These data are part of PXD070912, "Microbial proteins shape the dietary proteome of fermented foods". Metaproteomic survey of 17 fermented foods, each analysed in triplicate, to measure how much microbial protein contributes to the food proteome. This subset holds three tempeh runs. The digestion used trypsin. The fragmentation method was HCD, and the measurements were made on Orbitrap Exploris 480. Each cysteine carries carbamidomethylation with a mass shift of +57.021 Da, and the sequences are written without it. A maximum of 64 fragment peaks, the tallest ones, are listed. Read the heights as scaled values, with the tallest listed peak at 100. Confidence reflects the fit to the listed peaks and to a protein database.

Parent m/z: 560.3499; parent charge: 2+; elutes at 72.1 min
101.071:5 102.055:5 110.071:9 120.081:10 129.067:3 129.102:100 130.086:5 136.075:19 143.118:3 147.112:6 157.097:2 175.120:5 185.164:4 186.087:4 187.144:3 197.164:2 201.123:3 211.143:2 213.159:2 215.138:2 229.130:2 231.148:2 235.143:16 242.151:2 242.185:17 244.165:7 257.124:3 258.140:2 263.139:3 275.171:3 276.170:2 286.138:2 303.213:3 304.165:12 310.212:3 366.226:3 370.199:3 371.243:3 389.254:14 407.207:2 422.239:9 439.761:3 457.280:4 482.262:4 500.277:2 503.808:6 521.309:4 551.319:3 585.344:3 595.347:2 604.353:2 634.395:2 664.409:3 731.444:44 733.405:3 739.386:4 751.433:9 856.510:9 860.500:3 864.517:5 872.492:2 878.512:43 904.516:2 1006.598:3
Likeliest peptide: IKFPLVFQK
Est. probability: 0.90
Modifications: none | Formula: C57H90N12O11 | Precursor mass error: +0.0 ppm | Backbone bonds with an ion: 8 of 8 | Order taken from the database: none
Labelled peaks: 147.112 y1; 275.171 y2; 422.239 y3; 521.309 y4; 634.395 y5; 731.444 y6; 366.226 y6²⁺; 878.512 y7; 439.761 y7²⁺; 1006.598 y8; 503.808 y8²⁺; 242.185 b2; 389.254 b3; 129.102 y1-H2O; 130.086 y1-NH3; 371.243 b3-H2O; 235.143 b4-NH3²⁺; 185.164 int. LV-CO; 211.143 int. PL; 213.159 int. LV; 276.170 int. KF; 310.212 int. PLV; 457.280 int. FPLV; 101.071 imm. Q; 120.081 imm. F